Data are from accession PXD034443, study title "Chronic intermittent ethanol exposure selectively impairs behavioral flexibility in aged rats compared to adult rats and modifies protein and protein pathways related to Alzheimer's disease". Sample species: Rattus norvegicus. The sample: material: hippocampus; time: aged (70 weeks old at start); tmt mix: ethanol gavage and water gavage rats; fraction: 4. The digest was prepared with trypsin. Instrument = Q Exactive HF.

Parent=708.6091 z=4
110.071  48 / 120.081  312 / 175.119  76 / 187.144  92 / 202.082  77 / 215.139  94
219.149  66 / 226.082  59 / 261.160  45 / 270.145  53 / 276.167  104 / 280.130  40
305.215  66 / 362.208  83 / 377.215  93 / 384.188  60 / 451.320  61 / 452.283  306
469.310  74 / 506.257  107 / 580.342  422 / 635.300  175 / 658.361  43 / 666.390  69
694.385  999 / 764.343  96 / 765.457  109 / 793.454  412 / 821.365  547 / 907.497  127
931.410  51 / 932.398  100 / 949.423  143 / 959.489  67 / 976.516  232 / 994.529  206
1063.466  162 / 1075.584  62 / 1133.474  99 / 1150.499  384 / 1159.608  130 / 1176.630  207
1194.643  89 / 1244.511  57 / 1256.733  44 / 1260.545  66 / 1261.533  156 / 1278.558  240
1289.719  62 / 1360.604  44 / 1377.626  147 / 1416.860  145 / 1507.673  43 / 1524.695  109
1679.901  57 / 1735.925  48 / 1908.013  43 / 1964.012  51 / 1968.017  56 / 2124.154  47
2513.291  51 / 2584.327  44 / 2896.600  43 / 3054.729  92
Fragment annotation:
120.081 → immonium F
175.119 → y1
187.144 → internal TL-28
202.082 → internal NS
215.139 → internal TL
261.160 → internal LF
276.167 → y2
305.215 → tag ion
362.208 → internal TLF
377.215 → y3
452.283 → b1
506.257 → y4
580.342 → b2
635.300 → y5
666.390 → a3
694.385 → b3
764.343 → y6
765.457 → a4
793.454 → b4
821.365 → y7
907.497 → b5
931.410 → y8-18
932.398 → y8-17
949.423 → y8
976.516 → b6-18
994.529 → b6
1063.466 → y9
1075.584 → b7-18
1133.474 → y10-17
1150.499 → y10
1176.630 → b8-18
1194.643 → b8
1260.545 → y11-18
1261.533 → y11-17
1278.558 → y11
1289.719 → b9-18
1360.604 → y12-17
1377.626 → y12
1507.673 → y13-17
1524.695 → y13
Candidate: (tmtpro)-FQNVNSVTLFVQSNQGEEETTR
ID confidence: 99%
Chemical formula: C115[13C]7H192N32[15N]2O43
Explained intensity: 83%
Cleavages seen: 20 of 21
Source protein: Thioredoxin-like protein 1 (Txnl1, Q920J4)
Protein positions: 238-259
Protein's organism: Rattus norvegicus
Precursor neutral mass: 2830.407 Da
Order taken from the database: V7-T8